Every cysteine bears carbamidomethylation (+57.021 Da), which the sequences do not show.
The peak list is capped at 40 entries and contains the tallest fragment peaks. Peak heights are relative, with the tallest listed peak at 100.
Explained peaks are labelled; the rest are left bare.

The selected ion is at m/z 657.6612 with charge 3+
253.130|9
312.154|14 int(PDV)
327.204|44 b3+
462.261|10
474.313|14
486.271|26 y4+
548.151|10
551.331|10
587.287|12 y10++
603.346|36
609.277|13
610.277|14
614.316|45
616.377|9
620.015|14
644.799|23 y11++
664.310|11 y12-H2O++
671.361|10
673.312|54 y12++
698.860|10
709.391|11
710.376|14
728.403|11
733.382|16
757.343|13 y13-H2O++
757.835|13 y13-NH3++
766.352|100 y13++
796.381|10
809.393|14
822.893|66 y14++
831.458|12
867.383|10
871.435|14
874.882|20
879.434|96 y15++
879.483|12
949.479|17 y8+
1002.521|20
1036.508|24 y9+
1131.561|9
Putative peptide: NVIIWGN(deam)HSSTQFPDVR - 98%
Modifications: deamidation on N7 | Theoretical neutral mass: 1969.9646 Da | Mass error: -1.4 ppm | Bond coverage: 9 of 16 | Measured neutral mass: 1969.962 Da

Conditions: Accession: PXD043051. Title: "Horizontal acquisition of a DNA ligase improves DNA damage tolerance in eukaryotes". Organism(s): Adineta vaga. The sample: material: whole animal soluble protein extract. Protein digestion was performed with trypsin. Instrument used: timsTOF Pro.